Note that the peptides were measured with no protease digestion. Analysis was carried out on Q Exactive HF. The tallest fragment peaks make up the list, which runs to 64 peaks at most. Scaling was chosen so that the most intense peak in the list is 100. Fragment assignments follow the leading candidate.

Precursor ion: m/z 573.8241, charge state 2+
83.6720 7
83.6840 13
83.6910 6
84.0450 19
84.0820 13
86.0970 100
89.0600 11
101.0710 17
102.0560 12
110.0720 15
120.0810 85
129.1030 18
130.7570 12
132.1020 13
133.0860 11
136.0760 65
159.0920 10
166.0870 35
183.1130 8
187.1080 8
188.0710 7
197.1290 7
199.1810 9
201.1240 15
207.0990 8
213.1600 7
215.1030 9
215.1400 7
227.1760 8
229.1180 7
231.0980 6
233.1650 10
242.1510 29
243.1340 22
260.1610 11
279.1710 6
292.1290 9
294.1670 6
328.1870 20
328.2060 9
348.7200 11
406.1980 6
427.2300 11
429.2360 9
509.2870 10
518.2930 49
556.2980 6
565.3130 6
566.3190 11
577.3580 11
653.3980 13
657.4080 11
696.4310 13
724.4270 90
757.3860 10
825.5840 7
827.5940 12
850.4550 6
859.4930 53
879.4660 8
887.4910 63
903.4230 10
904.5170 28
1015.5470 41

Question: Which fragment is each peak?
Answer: 132.1020 is y1, 260.1610 is y2, 294.1670 is b2, 577.3580 is b5, 724.4270 is b6, 887.4910 is b7, 1015.5470 is b8, 242.1510 is y2-H2O, 243.1340 is y2-NH3, 406.1980 is y3-NH3, 696.4310 is a6, 859.4930 is a7, 565.3130 is p-NH3 2+, 292.1290 is internal YQ, 84.0450 is immonium Q-NH3, 86.0970 is immonium L/I, 101.0710 is immonium Q, 110.0720 is immonium H, 120.0810 is immonium F, 136.0760 is immonium Y

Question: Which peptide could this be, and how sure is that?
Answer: HRLGLFYQL (99%)